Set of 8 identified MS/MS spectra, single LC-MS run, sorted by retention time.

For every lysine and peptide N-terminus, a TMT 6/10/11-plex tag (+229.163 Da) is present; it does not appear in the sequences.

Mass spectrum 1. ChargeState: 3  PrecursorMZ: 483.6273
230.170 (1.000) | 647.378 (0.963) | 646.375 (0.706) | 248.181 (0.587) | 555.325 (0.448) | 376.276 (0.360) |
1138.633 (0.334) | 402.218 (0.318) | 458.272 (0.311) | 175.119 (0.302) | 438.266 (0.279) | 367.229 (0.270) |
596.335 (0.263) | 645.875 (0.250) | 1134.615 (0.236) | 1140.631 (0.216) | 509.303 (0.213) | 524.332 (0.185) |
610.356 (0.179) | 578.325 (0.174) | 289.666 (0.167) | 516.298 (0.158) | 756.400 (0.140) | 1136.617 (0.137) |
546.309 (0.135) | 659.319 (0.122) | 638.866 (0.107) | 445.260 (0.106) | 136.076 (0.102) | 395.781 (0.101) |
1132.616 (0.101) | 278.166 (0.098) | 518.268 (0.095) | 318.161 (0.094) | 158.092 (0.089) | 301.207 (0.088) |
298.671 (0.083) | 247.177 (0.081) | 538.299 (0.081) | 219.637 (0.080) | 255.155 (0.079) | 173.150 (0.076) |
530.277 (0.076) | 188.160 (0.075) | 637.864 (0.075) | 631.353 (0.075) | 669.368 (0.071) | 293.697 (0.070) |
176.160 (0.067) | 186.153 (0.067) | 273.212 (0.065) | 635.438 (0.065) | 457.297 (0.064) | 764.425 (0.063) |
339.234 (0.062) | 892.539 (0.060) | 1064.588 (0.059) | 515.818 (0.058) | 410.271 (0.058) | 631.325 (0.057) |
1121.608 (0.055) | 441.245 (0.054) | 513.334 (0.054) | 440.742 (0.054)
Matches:
1) GDQEGKK 90%
Mass error: -0.2 ppm
Fragment assignments:
230.170 (1.000) = cleaved tag | 647.378 (0.963) = ? | 646.375 (0.706) = ? | 248.181 (0.587) = ? | 555.325 (0.448) = ? | 376.276 (0.360) = y1 |
1138.633 (0.334) = ? | 402.218 (0.318) = b2 | 458.272 (0.311) = ? | 175.119 (0.302) = ? | 438.266 (0.279) = ? | 367.229 (0.270) = ? |
596.335 (0.263) = ? | 645.875 (0.250) = ? | 1134.615 (0.236) = ? | 1140.631 (0.216) = ? | 509.303 (0.213) = ? | 524.332 (0.185) = y5++ |
610.356 (0.179) = ? | 578.325 (0.174) = ? | 289.666 (0.167) = ? | 516.298 (0.158) = ? | 756.400 (0.140) = ? | 1136.617 (0.137) = ? |
546.309 (0.135) = ? | 659.319 (0.122) = b4 | 638.866 (0.107) = ? | 445.260 (0.106) = ? | 136.076 (0.102) = ? | 395.781 (0.101) = y3++ |
1132.616 (0.101) = ? | 278.166 (0.098) = ? | 518.268 (0.095) = ? | 318.161 (0.094) = ? | 158.092 (0.089) = ? | 301.207 (0.088) = ? |
298.671 (0.083) = ? | 247.177 (0.081) = ? | 538.299 (0.081) = ? | 219.637 (0.080) = ? | 255.155 (0.079) = ? | 173.150 (0.076) = ? |
530.277 (0.076) = b3 | 188.160 (0.075) = ? | 637.864 (0.075) = ? | 631.353 (0.075) = ? | 669.368 (0.071) = ? | 293.697 (0.070) = ? |
176.160 (0.067) = ? | 186.153 (0.067) = ? | 273.212 (0.065) = ? | 635.438 (0.065) = ? | 457.297 (0.064) = ? | 764.425 (0.063) = ? |
339.234 (0.062) = ? | 892.539 (0.060) = ? | 1064.588 (0.059) = ? | 515.818 (0.058) = y5-NH3++ | 410.271 (0.058) = ? | 631.325 (0.057) = a4 |
1121.608 (0.055) = ? | 441.245 (0.054) = ? | 513.334 (0.054) = ? | 440.742 (0.054) = ?

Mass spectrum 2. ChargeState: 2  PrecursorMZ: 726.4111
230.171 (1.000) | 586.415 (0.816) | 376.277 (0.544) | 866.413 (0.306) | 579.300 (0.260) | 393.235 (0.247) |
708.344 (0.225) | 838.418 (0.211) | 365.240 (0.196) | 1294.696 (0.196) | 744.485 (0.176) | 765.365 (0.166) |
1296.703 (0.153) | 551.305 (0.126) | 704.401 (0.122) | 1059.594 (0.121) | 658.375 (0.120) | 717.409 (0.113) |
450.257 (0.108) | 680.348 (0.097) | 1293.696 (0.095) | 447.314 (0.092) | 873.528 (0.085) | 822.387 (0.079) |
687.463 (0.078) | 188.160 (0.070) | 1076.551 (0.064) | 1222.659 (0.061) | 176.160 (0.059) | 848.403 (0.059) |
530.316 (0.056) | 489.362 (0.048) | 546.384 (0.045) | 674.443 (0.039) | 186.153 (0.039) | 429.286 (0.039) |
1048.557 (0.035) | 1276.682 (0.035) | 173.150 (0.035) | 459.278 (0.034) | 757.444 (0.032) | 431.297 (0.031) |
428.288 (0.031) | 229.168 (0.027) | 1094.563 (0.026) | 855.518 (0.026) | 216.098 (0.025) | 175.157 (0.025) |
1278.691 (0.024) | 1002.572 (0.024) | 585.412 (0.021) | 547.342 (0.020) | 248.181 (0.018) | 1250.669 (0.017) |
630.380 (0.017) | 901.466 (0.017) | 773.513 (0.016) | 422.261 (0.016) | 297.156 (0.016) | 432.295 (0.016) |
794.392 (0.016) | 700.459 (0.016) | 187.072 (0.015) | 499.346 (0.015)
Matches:
1) YGEEGTPLK 99%
Mass error: +0.2 ppm
Fragment assignments:
230.171 (1.000) = cleaved tag | 586.415 (0.816) = y3 | 376.277 (0.544) = y1 | 866.413 (0.306) = b6 | 579.300 (0.260) = b3 | 393.235 (0.247) = b1 |
708.344 (0.225) = b4 | 838.418 (0.211) = a6 | 365.240 (0.196) = a1 | 1294.696 (0.196) = ? | 744.485 (0.176) = y5 | 765.365 (0.166) = b5 |
1296.703 (0.153) = ? | 551.305 (0.126) = a3 | 704.401 (0.122) = ? | 1059.594 (0.121) = y8 | 658.375 (0.120) = ? | 717.409 (0.113) = parent-H2O++ |
450.257 (0.108) = b2 | 680.348 (0.097) = a4 | 1293.696 (0.095) = ? | 447.314 (0.092) = ? | 873.528 (0.085) = y6 | 822.387 (0.079) = ? |
687.463 (0.078) = y4 | 188.160 (0.070) = ? | 1076.551 (0.064) = b8 | 1222.659 (0.061) = ? | 176.160 (0.059) = ? | 848.403 (0.059) = b6-H2O |
530.316 (0.056) = ? | 489.362 (0.048) = y2 | 546.384 (0.045) = ? | 674.443 (0.039) = ? | 186.153 (0.039) = ? | 429.286 (0.039) = ? |
1048.557 (0.035) = a8 | 1276.682 (0.035) = ? | 173.150 (0.035) = ? | 459.278 (0.034) = ? | 757.444 (0.032) = ? | 431.297 (0.031) = ? |
428.288 (0.031) = ? | 229.168 (0.027) = ? | 1094.563 (0.026) = ? | 855.518 (0.026) = y6-H2O | 216.098 (0.025) = ? | 175.157 (0.025) = ? |
1278.691 (0.024) = ? | 1002.572 (0.024) = y7 | 585.412 (0.021) = ? | 547.342 (0.020) = ? | 248.181 (0.018) = ? | 1250.669 (0.017) = ? |
630.380 (0.017) = ? | 901.466 (0.017) = ? | 773.513 (0.016) = ? | 422.261 (0.016) = a2 | 297.156 (0.016) = ? | 432.295 (0.016) = ? |
794.392 (0.016) = ? | 700.459 (0.016) = ? | 187.072 (0.015) = internal GE | 499.346 (0.015) = ?

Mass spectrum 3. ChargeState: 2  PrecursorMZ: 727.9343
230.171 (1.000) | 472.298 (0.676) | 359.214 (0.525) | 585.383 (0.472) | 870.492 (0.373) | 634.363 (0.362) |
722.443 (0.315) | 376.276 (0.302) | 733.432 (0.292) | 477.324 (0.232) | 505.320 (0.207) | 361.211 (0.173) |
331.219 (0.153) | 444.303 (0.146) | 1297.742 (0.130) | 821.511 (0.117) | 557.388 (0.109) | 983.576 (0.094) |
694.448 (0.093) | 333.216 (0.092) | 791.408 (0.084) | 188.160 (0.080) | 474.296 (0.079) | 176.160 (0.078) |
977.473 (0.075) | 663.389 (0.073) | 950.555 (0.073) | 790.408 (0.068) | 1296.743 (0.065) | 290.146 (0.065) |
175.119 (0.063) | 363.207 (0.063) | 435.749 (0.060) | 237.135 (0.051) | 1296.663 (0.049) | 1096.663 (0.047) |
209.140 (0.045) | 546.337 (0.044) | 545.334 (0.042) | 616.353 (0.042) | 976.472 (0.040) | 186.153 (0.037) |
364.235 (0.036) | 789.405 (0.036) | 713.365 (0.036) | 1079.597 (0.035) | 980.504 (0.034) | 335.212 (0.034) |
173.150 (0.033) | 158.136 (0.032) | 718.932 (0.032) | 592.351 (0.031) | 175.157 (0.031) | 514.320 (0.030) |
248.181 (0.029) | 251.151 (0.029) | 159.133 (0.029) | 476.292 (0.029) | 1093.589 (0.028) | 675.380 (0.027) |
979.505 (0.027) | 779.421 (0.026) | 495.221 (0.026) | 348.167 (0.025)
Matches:
1) ELIHVEEK 99%
Mass error: -0.4 ppm
Fragment assignments:
230.171 (1.000) = cleaved tag | 472.298 (0.676) = b2 | 359.214 (0.525) = b1 | 585.383 (0.472) = b3 | 870.492 (0.373) = y5 | 634.363 (0.362) = y3 |
722.443 (0.315) = b4 | 376.276 (0.302) = y1 | 733.432 (0.292) = y4 | 477.324 (0.232) = ? | 505.320 (0.207) = y2 | 361.211 (0.173) = ? |
331.219 (0.153) = a1 | 444.303 (0.146) = a2 | 1297.742 (0.130) = ? | 821.511 (0.117) = b5 | 557.388 (0.109) = a3 | 983.576 (0.094) = y6 |
694.448 (0.093) = a4 | 333.216 (0.092) = ? | 791.408 (0.084) = ? | 188.160 (0.080) = ? | 474.296 (0.079) = ? | 176.160 (0.078) = ? |
977.473 (0.075) = ? | 663.389 (0.073) = ? | 950.555 (0.073) = b6 | 790.408 (0.068) = ? | 1296.743 (0.065) = ? | 290.146 (0.065) = ? |
175.119 (0.063) = ? | 363.207 (0.063) = ? | 435.749 (0.060) = y5++ | 237.135 (0.051) = internal HV | 1296.663 (0.049) = ? | 1096.663 (0.047) = y7 |
209.140 (0.045) = internal HV-CO | 546.337 (0.044) = ? | 545.334 (0.042) = ? | 616.353 (0.042) = y3-H2O | 976.472 (0.040) = ? | 186.153 (0.037) = ? |
364.235 (0.036) = internal LIH | 789.405 (0.036) = ? | 713.365 (0.036) = ? | 1079.597 (0.035) = b7 | 980.504 (0.034) = ? | 335.212 (0.034) = ? |
173.150 (0.033) = ? | 158.136 (0.032) = ? | 718.932 (0.032) = parent-H2O++ | 592.351 (0.031) = ? | 175.157 (0.031) = ? | 514.320 (0.030) = ? |
248.181 (0.029) = ? | 251.151 (0.029) = internal IH | 159.133 (0.029) = ? | 476.292 (0.029) = ? | 1093.589 (0.028) = ? | 675.380 (0.027) = ? |
979.505 (0.027) = ? | 779.421 (0.026) = ? | 495.221 (0.026) = internal HVEE | 348.167 (0.025) = ?
Probably co-isolated: MLAEDADTK/2 at m/z 726.40, with 474.296 b2, 477.324 y2, 545.334 b3, 592.351 y3, 663.389 y4, 789.405 b5

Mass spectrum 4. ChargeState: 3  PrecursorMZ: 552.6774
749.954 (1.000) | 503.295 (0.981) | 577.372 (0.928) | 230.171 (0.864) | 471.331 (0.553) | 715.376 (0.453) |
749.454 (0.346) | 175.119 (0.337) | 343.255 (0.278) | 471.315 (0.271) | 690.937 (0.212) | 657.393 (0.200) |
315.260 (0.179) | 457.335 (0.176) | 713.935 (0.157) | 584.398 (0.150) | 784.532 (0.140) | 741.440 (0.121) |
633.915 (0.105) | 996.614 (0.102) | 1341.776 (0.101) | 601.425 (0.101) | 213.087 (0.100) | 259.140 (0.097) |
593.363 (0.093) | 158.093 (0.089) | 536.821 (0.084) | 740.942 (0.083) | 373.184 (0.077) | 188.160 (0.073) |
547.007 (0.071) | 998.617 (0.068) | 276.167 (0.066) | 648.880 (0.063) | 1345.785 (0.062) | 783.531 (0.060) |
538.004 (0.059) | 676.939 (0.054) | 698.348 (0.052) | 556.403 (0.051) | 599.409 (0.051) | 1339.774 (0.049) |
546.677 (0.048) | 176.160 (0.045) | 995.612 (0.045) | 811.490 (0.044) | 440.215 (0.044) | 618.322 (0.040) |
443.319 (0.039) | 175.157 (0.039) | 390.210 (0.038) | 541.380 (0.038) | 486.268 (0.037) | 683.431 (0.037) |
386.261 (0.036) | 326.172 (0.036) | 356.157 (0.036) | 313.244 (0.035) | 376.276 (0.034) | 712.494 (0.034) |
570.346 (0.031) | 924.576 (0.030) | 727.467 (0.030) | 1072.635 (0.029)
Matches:
1) LQLKPDLNTR 99%
Mass error: -1.9 ppm
Fragment assignments:
749.954 (1.000) = ? | 503.295 (0.981) = y4 | 577.372 (0.928) = b6++ | 230.171 (0.864) = cleaved tag | 471.331 (0.553) = b4++ | 715.376 (0.453) = y6 |
749.454 (0.346) = ? | 175.119 (0.337) = y1 | 343.255 (0.278) = b1 | 471.315 (0.271) = b2 | 690.937 (0.212) = b8++ | 657.393 (0.200) = y9++ |
315.260 (0.179) = a1 | 457.335 (0.176) = ? | 713.935 (0.157) = ? | 584.398 (0.150) = b3 | 784.532 (0.140) = ? | 741.440 (0.121) = ? |
633.915 (0.105) = b7++ | 996.614 (0.102) = ? | 1341.776 (0.101) = ? | 601.425 (0.101) = ? | 213.087 (0.100) = internal PD | 259.140 (0.097) = y2-NH3 |
593.363 (0.093) = y8++ | 158.093 (0.089) = y1-NH3 | 536.821 (0.084) = y7++ | 740.942 (0.083) = ? | 373.184 (0.077) = y3-NH3 | 188.160 (0.073) = ? |
547.007 (0.071) = parent-NH3+++ | 998.617 (0.068) = ? | 276.167 (0.066) = y2 | 648.880 (0.063) = y9-NH3++ | 1345.785 (0.062) = ? | 783.531 (0.060) = ? |
538.004 (0.059) = ? | 676.939 (0.054) = ? | 698.348 (0.052) = y6-NH3 | 556.403 (0.051) = a3 | 599.409 (0.051) = internal QLK | 1339.774 (0.049) = ? |
546.677 (0.048) = parent-H2O+++ | 176.160 (0.045) = ? | 995.612 (0.045) = ? | 811.490 (0.044) = ? | 440.215 (0.044) = internal PDLN | 618.322 (0.040) = y5 |
443.319 (0.039) = a2 | 175.157 (0.039) = ? | 390.210 (0.038) = y3 | 541.380 (0.038) = ? | 486.268 (0.037) = y4-NH3 | 683.431 (0.037) = internal LKPD |
386.261 (0.036) = ? | 326.172 (0.036) = internal PDL | 356.157 (0.036) = ? | 313.244 (0.035) = ? | 376.276 (0.034) = ? | 712.494 (0.034) = ? |
570.346 (0.031) = internal KPD | 924.576 (0.030) = ? | 727.467 (0.030) = ? | 1072.635 (0.029) = y7

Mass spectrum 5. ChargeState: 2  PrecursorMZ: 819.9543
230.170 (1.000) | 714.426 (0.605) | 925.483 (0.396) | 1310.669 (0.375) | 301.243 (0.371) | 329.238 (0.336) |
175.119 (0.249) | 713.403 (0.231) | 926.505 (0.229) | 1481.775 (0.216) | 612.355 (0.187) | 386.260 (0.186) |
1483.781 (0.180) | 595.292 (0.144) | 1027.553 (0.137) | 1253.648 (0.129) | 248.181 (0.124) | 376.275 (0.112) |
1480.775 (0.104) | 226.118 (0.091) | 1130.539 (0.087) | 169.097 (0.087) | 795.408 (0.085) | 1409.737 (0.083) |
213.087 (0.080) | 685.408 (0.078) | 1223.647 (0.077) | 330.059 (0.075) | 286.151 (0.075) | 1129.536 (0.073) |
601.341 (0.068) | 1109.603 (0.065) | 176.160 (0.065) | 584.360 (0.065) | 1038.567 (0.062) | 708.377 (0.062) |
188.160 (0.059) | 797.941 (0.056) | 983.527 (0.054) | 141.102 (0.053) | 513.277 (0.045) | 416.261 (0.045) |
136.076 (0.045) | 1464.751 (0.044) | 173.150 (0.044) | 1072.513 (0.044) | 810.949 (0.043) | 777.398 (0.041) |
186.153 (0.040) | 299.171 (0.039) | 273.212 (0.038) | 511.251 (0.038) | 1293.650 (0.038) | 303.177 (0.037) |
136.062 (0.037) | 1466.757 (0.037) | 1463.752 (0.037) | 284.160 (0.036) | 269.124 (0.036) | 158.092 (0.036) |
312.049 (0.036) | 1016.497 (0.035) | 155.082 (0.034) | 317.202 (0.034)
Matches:
1) VGPETPDIANLQR 99%
Mass error: +0.0 ppm
Fragment assignments:
230.170 (1.000) = cleaved tag | 714.426 (0.605) = y6 | 925.483 (0.396) = b7 | 1310.669 (0.375) = y12 | 301.243 (0.371) = a1 | 329.238 (0.336) = b1 |
175.119 (0.249) = y1 | 713.403 (0.231) = b5 | 926.505 (0.229) = y8 | 1481.775 (0.216) = ? | 612.355 (0.187) = b4 | 386.260 (0.186) = b2 |
1483.781 (0.180) = ? | 595.292 (0.144) = ? | 1027.553 (0.137) = y9 | 1253.648 (0.129) = y11 | 248.181 (0.124) = ? | 376.275 (0.112) = ? |
1480.775 (0.104) = ? | 226.118 (0.091) = ? | 1130.539 (0.087) = ? | 169.097 (0.087) = ? | 795.408 (0.085) = ? | 1409.737 (0.083) = ? |
213.087 (0.080) = internal PD | 685.408 (0.078) = a5 | 1223.647 (0.077) = b10 | 330.059 (0.075) = ? | 286.151 (0.075) = y2-NH3 | 1129.536 (0.073) = ? |
601.341 (0.068) = y5 | 1109.603 (0.065) = b9 | 176.160 (0.065) = ? | 584.360 (0.065) = a4 | 1038.567 (0.062) = b8 | 708.377 (0.062) = ? |
188.160 (0.059) = ? | 797.941 (0.056) = ? | 983.527 (0.054) = ? | 141.102 (0.053) = ? | 513.277 (0.045) = y4-NH3 | 416.261 (0.045) = y3 |
136.076 (0.045) = ? | 1464.751 (0.044) = ? | 173.150 (0.044) = ? | 1072.513 (0.044) = ? | 810.949 (0.043) = parent-H2O++ | 777.398 (0.041) = ? |
186.153 (0.040) = ? | 299.171 (0.039) = internal IAN | 273.212 (0.038) = ? | 511.251 (0.038) = internal PDIAN | 1293.650 (0.038) = y12-NH3 | 303.177 (0.037) = y2 |
136.062 (0.037) = ? | 1466.757 (0.037) = ? | 1463.752 (0.037) = ? | 284.160 (0.036) = ? | 269.124 (0.036) = ? | 158.092 (0.036) = y1-NH3 |
312.049 (0.036) = ? | 1016.497 (0.035) = ? | 155.082 (0.034) = internal GP | 317.202 (0.034) = ?

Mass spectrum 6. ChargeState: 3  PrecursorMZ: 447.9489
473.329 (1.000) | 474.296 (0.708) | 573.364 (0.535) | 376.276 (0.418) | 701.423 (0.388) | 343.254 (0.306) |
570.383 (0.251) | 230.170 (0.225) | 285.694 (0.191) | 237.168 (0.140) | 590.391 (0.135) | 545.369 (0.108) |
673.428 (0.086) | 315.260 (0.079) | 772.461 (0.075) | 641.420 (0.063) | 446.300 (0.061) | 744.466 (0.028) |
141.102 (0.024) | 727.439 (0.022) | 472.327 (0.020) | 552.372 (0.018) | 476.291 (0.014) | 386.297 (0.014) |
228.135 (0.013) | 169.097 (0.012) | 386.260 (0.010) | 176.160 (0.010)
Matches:
1) LMVQAPPK 99%
Mass error: -0.5 ppm
Fragment assignments:
473.329 (1.000) = y2 | 474.296 (0.708) = b2 | 573.364 (0.535) = b3 | 376.276 (0.418) = y1 | 701.423 (0.388) = b4 | 343.254 (0.306) = b1 |
570.383 (0.251) = y3 | 230.170 (0.225) = cleaved tag | 285.694 (0.191) = y3++ | 237.168 (0.140) = y2++ | 590.391 (0.135) = ? | 545.369 (0.108) = a3 |
673.428 (0.086) = a4 | 315.260 (0.079) = a1 | 772.461 (0.075) = b5 | 641.420 (0.063) = y4 | 446.300 (0.061) = a2 | 744.466 (0.028) = a5 |
141.102 (0.024) = internal AP-CO | 727.439 (0.022) = ? | 472.327 (0.020) = ? | 552.372 (0.018) = y3-H2O | 476.291 (0.014) = ? | 386.297 (0.014) = ? |
228.135 (0.013) = internal VQ | 169.097 (0.012) = internal AP | 386.260 (0.010) = ? | 176.160 (0.010) = ?

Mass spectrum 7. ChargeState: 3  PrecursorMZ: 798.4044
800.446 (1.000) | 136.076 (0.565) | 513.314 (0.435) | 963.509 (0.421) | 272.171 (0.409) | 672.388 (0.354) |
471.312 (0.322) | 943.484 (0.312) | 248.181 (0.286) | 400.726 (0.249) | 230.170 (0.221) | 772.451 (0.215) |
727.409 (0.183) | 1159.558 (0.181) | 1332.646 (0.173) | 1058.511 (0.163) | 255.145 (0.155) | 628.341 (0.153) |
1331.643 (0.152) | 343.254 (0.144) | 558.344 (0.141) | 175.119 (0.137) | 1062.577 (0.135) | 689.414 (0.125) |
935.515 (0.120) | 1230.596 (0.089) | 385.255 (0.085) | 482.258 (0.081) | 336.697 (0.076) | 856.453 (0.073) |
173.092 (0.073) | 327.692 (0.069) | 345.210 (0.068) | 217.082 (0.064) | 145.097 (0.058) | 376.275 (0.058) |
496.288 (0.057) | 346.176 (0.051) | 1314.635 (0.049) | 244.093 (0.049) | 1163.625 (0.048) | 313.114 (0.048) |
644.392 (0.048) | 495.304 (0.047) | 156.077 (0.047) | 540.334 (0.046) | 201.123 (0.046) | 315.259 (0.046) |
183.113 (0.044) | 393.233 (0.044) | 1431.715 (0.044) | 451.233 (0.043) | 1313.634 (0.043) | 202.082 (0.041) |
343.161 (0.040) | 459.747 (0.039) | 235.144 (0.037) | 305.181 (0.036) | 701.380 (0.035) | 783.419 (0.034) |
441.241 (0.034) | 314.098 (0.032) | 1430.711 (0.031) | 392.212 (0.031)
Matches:
1) LQSNQYVTATDSEVDQIPR 90%
Mass error: -6.7 ppm
Fragment assignments:
800.446 (1.000) = b5 | 136.076 (0.565) = imm(Y) | 513.314 (0.435) = y4 | 963.509 (0.421) = b6 | 272.171 (0.409) = y2 | 672.388 (0.354) = b4 |
471.312 (0.322) = b2 | 943.484 (0.312) = y8 | 248.181 (0.286) = ? | 400.726 (0.249) = ? | 230.170 (0.221) = cleaved tag | 772.451 (0.215) = a5 |
727.409 (0.183) = y6 | 1159.558 (0.181) = y10 | 1332.646 (0.173) = y12 13C | 1058.511 (0.163) = y9 | 255.145 (0.155) = y2-NH3 | 628.341 (0.153) = y5 |
1331.643 (0.152) = y12 | 343.254 (0.144) = b1 | 558.344 (0.141) = b3 | 175.119 (0.137) = y1 | 1062.577 (0.135) = b7 | 689.414 (0.125) = ? |
935.515 (0.120) = a6 | 1230.596 (0.089) = y11 | 385.255 (0.085) = y3 | 482.258 (0.081) = ? | 336.697 (0.076) = ? | 856.453 (0.073) = y7 |
173.092 (0.073) = internal TA | 327.692 (0.069) = ? | 345.210 (0.068) = ? | 217.082 (0.064) = internal TD | 145.097 (0.058) = internal TA-CO | 376.275 (0.058) = ? |
496.288 (0.057) = y4-NH3 | 346.176 (0.051) = ? | 1314.635 (0.049) = y12-H2O 13C | 244.093 (0.049) = internal DQ | 1163.625 (0.048) = b8 | 313.114 (0.048) = ? |
644.392 (0.048) = a4 | 495.304 (0.047) = y4-H2O | 156.077 (0.047) = ? | 540.334 (0.046) = b3-H2O | 201.123 (0.046) = internal VT | 315.259 (0.046) = a1 |
183.113 (0.044) = internal VT-H2O | 393.233 (0.044) = ? | 1431.715 (0.044) = y13 13C | 451.233 (0.043) = ? | 1313.634 (0.043) = y12-H2O | 202.082 (0.041) = internal SN |
343.161 (0.040) = internal VDQ | 459.747 (0.039) = ? | 235.144 (0.037) = ? | 305.181 (0.036) = ? | 701.380 (0.035) = ? | 783.419 (0.034) = b5-NH3 |
441.241 (0.034) = ? | 314.098 (0.032) = ? | 1430.711 (0.031) = y13 | 392.212 (0.031) = ?

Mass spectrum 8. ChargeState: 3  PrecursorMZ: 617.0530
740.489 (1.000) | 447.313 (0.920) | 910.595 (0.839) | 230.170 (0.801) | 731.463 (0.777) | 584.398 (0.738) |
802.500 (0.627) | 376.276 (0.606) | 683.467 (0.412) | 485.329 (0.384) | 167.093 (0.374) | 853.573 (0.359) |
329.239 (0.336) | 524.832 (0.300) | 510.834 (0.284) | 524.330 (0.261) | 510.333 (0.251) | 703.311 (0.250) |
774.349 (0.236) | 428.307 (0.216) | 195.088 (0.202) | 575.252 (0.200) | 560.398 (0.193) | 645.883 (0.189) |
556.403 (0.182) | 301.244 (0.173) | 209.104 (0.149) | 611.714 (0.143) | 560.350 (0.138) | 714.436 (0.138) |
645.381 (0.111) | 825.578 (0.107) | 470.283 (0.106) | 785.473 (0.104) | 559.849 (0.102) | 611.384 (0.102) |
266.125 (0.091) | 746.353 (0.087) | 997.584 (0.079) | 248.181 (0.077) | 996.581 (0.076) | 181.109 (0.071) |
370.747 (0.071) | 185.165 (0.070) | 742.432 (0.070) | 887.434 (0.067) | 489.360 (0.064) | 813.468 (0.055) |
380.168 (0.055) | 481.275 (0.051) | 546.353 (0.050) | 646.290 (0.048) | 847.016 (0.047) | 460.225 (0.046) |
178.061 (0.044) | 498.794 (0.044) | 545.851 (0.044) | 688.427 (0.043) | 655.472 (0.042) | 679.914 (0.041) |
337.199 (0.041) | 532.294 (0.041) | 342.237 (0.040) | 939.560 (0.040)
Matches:
1) VVGVVGIGHANGIAK 99%
Mass error: +1.1 ppm
Fragment assignments:
740.489 (1.000) = b6 | 447.313 (0.920) = y2 | 910.595 (0.839) = b8 | 230.170 (0.801) = cleaved tag | 731.463 (0.777) = y5 | 584.398 (0.738) = b4 |
802.500 (0.627) = y6 | 376.276 (0.606) = y1 | 683.467 (0.412) = b5 | 485.329 (0.384) = b3 | 167.093 (0.374) = internal GH-CO | 853.573 (0.359) = b7 |
329.239 (0.336) = b1 | 524.832 (0.300) = b9++ 13C | 510.834 (0.284) = ? | 524.330 (0.261) = b9++ | 510.333 (0.251) = ? | 703.311 (0.250) = ? |
774.349 (0.236) = ? | 428.307 (0.216) = b2 | 195.088 (0.202) = internal GH | 575.252 (0.200) = ? | 560.398 (0.193) = y3 | 645.883 (0.189) = ? |
556.403 (0.182) = a4 | 301.244 (0.173) = a1 | 209.104 (0.149) = internal HA | 611.714 (0.143) = parent-NH3+++ 13C | 560.350 (0.138) = b10++ 13C | 714.436 (0.138) = y5-NH3 |
645.381 (0.111) = b12++ | 825.578 (0.107) = a7 | 470.283 (0.106) = y7++ | 785.473 (0.104) = y6-NH3 | 559.849 (0.102) = b10++ | 611.384 (0.102) = parent-NH3+++ |
266.125 (0.091) = internal GHA | 746.353 (0.087) = ? | 997.584 (0.079) = y8 13C | 248.181 (0.077) = ? | 996.581 (0.076) = y8 | 181.109 (0.071) = internal HA-CO |
370.747 (0.071) = ? | 185.165 (0.070) = ? | 742.432 (0.070) = ? | 887.434 (0.067) = ? | 489.360 (0.064) = ? | 813.468 (0.055) = ? |
380.168 (0.055) = internal GHAN | 481.275 (0.051) = ? | 546.353 (0.050) = ? | 646.290 (0.048) = ? | 847.016 (0.047) = ? | 460.225 (0.046) = ? |
178.061 (0.044) = ? | 498.794 (0.044) = y8++ | 545.851 (0.044) = ? | 688.427 (0.043) = ? | 655.472 (0.042) = a5 | 679.914 (0.041) = ? |
337.199 (0.041) = ? | 532.294 (0.041) = ? | 342.237 (0.040) = ? | 939.560 (0.040) = y7

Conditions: The origin of the sample is Drosophila melanogaster. Conditions of this sample: run type: fraction series; strain: w1118; material: thorax (skeletal muscle), male; mixed conditions: age 1 week and 8 weeks; fraction: 11. The protein sample was treated with trypsin for digestion. Peptides were fragmented with HCD and the spectra were recorded on Orbitrap Fusion.